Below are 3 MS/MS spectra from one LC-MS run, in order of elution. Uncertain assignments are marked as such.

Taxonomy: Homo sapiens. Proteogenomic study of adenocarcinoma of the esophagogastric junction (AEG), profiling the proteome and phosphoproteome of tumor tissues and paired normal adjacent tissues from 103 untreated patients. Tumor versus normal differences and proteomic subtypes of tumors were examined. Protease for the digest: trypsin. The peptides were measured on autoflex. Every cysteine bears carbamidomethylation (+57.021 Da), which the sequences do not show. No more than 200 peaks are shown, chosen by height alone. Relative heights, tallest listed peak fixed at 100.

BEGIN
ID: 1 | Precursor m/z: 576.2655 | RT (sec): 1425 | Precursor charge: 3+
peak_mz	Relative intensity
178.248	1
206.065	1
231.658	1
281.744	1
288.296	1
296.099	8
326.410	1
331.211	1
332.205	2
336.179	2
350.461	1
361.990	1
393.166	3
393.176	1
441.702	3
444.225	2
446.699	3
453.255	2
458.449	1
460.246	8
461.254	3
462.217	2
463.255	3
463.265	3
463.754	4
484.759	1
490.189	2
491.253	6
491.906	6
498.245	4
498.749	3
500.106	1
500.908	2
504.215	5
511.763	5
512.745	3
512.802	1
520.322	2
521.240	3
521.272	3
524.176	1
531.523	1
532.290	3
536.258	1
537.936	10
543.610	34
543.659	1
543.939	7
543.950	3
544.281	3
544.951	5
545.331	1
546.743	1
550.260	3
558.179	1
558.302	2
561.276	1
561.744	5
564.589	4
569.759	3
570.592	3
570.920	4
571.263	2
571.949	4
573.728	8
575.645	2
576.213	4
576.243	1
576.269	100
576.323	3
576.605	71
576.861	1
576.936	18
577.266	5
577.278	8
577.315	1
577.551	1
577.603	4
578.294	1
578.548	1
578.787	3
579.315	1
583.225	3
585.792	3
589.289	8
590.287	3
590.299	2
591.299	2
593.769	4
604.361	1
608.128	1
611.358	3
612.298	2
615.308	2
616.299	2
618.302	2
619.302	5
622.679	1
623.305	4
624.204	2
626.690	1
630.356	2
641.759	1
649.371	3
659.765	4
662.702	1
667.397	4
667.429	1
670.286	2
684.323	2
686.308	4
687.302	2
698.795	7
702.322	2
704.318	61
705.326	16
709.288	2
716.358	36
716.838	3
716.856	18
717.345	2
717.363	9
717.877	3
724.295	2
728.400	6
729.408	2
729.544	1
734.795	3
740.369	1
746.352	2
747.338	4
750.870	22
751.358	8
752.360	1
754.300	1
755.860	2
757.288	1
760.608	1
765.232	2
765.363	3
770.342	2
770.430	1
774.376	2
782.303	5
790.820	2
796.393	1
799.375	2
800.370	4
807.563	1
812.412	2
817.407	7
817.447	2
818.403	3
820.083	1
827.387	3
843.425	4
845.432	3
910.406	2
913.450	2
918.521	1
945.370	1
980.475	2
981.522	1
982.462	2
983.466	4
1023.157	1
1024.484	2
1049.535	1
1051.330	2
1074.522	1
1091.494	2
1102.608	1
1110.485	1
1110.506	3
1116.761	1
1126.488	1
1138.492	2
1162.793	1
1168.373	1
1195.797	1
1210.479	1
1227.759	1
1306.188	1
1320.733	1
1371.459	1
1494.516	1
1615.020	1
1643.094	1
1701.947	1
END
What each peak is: 331.21 = y3; 460.25 = y4; 589.29 = y5; 704.32 = y6; 817.41 = y7; 980.48 = y8; 619.30 = y10++; 716.36 = y12++; 296.10 = b2; 618.30 = b5; 747.34 = b6; 910.41 = b7; 1138.49 = b9; 569.76 = b9++; 698.80 = b11++; 686.31 = y6-H2O; 687.30 = y6-NH3; 799.38 = y7-H2O; 800.37 = y7-NH3; 1091.49 = y9-H2O; 546.74 = y9-NH3++; 750.87 = y13-H3PO4++; 520.32 = b5-H3PO4; 649.37 = b6-H3PO4; 812.41 = b7-H3PO4; 446.70 = b7-H2O++; 463.27 = b8-H3PO4++; 590.30 = a5; 543.61 = prec-H3PO4+++; 570.59 = prec-NH3+++; 576.27 = prec+++; 615.31 = int PPKEY; 461.25 = y4 isotope; 543.94 = prec-H3PO4+++ isotope; 576.61 = prec+++ isotope; 576.94 = prec+++ 2nd isotope; 577.27 = prec+++ 3rd isotope; 590.29 = y5 isotope; 705.33 = y6 isotope; 716.86 = y12++ isotope; 717.36 = y12++ 2nd isotope; 818.40 = y7 isotope
Match: KS[+79.9663]PPKEYIDEEGVR (prob. 0.99)
Mods: phosphorylation on S2 | Formula: C72H116N19O28P | From protein: Histone deacetylase complex subunit SAP130 (SAP130, Q9H0E3) | Residues: 874-887

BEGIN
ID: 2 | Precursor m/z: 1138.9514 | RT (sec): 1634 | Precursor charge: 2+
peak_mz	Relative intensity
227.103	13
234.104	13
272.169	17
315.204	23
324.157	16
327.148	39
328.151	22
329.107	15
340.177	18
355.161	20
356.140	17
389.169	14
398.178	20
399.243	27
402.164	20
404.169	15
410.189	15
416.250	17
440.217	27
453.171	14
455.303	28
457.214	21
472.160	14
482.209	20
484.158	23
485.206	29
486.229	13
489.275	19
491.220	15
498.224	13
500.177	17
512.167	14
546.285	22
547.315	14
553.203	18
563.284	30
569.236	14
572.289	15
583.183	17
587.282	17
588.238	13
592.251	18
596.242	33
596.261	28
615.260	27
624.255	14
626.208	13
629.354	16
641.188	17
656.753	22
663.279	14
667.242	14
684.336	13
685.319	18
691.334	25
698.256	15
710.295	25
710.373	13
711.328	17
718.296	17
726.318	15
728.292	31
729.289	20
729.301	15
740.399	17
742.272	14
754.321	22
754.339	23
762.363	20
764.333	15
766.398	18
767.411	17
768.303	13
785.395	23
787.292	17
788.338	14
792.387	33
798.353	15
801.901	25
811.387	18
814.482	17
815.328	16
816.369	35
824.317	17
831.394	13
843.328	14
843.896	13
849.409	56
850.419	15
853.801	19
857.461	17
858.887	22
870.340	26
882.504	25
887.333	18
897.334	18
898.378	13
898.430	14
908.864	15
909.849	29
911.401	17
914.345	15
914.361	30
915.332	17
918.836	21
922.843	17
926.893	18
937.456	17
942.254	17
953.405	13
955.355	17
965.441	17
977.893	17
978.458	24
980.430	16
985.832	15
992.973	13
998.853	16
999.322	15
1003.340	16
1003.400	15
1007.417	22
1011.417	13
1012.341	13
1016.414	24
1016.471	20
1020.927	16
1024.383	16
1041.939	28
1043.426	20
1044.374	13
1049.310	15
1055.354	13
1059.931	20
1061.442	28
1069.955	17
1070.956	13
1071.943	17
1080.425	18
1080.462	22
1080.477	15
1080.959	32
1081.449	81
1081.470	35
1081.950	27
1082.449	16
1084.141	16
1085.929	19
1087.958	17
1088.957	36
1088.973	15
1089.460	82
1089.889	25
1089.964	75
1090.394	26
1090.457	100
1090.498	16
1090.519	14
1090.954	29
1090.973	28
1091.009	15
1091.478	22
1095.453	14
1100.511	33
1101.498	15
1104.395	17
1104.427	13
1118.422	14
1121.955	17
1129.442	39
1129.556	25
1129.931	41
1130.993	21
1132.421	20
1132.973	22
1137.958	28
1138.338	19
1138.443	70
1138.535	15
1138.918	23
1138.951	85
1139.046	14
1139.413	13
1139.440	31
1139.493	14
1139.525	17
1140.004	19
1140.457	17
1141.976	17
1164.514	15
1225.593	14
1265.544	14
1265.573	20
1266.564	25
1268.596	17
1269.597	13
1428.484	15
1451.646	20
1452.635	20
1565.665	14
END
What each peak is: 315.20 = y3; 416.25 = y4; 563.28 = y5; 691.33 = y6; 792.39 = y7; 849.41 = y8; 978.46 = y9; 1164.51 = y11; 1265.57 = y12; 1451.65 = y14; 726.32 = y14++; 1565.67 = y15; 926.89 = y18++; 583.18 = b5; 1012.34 = b9; 1428.48 = b13; 831.39 = y8-H2O; 1100.51 = y11-CH4SO; 1011.42 = y19-NH3++; 327.15 = b3-H3PO4; 398.18 = b4-H3PO4; 485.21 = b5-H3PO4; 728.29 = b7-H3PO4; 914.36 = b9-H3PO4; 1138.95 = prec++; 729.29 = b7-H3PO4 isotope; 729.30 = b7-H3PO4 isotope; 850.42 = y8 isotope
Match: AS[+79.9663]WASENGETDAEGTQM[+15.9949]TPAK (prob. 0.75) or ASWAS[+79.9663]ENGETDAEGTQM[+15.9949]TPAK (prob. 0.20)
From protein: General transcription factor 3C polypeptide 1 (GTF3C1, Q12789) | Residues: 1864-1884

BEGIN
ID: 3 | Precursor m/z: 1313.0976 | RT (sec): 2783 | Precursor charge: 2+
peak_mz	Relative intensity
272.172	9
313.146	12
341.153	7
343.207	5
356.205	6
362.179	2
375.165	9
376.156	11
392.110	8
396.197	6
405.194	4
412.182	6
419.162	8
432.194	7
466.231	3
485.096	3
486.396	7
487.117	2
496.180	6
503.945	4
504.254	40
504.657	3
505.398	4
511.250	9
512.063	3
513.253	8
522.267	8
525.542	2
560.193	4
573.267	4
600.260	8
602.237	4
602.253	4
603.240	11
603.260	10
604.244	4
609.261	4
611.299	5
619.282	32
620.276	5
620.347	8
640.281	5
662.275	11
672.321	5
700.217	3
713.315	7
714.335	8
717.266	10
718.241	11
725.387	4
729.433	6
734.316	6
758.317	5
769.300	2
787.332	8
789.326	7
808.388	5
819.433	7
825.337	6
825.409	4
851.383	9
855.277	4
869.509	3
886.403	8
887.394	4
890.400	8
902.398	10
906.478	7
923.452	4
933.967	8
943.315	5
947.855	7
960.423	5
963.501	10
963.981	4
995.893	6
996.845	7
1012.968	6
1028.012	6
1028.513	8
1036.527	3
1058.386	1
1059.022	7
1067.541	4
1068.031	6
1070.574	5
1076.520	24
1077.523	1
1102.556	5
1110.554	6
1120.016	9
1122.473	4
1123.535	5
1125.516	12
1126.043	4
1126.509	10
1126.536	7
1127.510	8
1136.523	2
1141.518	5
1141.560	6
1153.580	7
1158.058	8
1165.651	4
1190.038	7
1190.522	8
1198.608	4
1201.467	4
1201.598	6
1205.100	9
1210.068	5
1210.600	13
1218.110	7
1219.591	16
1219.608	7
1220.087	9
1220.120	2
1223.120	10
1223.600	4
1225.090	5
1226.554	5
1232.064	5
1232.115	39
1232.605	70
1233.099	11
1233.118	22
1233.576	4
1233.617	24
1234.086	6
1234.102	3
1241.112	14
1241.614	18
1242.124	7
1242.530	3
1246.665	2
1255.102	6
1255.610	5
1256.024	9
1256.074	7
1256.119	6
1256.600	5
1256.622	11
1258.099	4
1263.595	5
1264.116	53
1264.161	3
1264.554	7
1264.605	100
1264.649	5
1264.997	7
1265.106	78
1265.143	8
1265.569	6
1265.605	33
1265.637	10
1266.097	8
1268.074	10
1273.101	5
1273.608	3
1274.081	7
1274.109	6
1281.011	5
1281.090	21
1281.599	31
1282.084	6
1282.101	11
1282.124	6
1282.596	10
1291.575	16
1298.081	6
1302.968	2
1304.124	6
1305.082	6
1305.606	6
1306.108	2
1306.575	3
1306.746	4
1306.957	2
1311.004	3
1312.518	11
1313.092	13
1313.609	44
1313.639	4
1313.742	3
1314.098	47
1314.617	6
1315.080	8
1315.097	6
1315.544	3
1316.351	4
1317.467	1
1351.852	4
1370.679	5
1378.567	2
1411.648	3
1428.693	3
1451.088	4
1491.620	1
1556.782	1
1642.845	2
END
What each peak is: 272.17 = y2; 602.24 = y4; 717.27 = y5; 1058.39 = y8; 1125.52 = y19++; 1190.04 = y20++; 376.16 = b3; 602.25 = b5; 787.33 = b7; 886.40 = b8; 1201.60 = b11; 504.25 = y4-H3PO4; 619.28 = y5-H3PO4; 734.32 = y6-H3PO4; 943.32 = y7-H2O; 960.42 = y8-H3PO4; 906.48 = y16-H3PO4++; 963.50 = y17-H3PO4++; 1028.01 = y18-H3PO4++; 1076.52 = y19-H3PO4++; 923.45 = b9-CH4SO; 1264.12 = prec-H3PO4++; 1304.12 = prec-H2O++; 412.18 = int PENA; 511.25 = int PENAV; 1028.51 = y18-H3PO4++ isotope
Match: M[+15.9949]VEPENAVTITPLRPEDDYS[+79.9663]PR (prob. 0.99)
Mods: oxidation on M1 and phosphorylation on S20 | Formula: C109H174N29O42PS | From protein: Protein scribble homolog (SCRIB, Q14160) | Residues: 816-837